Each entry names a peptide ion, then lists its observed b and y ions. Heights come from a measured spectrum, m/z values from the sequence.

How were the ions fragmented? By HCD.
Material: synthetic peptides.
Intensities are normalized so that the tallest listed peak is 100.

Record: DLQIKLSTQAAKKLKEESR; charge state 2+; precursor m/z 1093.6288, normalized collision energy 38
(175.119, 41) (y1)
(229.118, 48) (b2)
(262.151, 17) (y2)
(357.177, 100) (b3)
(391.194, 19) (y3)
(470.261, 18) (b4)
(520.236, 13) (y4)
(648.331, 13) (y5)
(711.440, 15) (b6)
(738.412, 10) (y13²⁺)
(761.415, 17) (y6)
(794.954, 12) (y14²⁺)
(859.002, 14) (y15²⁺)
(889.510, 14) (y7)
(1088.642, 13) (y9)
(1159.679, 16) (y10)
(1287.738, 11) (y11)
(1388.786, 13) (y12)
(1475.818, 17) (y13)

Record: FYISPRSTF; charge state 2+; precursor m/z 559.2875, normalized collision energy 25
(166.086, 3) (y1)
(304.164, 2) (y5²⁺)
(311.139, 53) (b2)
(404.222, 4) (y7²⁺)
(424.223, 7) (b3)
(485.753, 3) (y8²⁺)
(510.267, 1) (y4)
(511.255, 4) (b4)
(607.320, 25) (y5)
(694.352, 69) (y6)
(807.436, 100) (y7)
(952.489, 3) (b8)
(970.499, 10) (y8)

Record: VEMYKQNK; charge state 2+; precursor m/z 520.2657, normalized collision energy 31
(147.113, 100) (y1)
(229.118, 48) (b2)
(261.156, 14) (y2)
(406.210, 27) (y6²⁺)
(470.731, 21) (y7²⁺)
(517.309, 9) (y4)
(680.373, 29) (y5)
(811.413, 51) (y6)
(940.456, 17) (y7)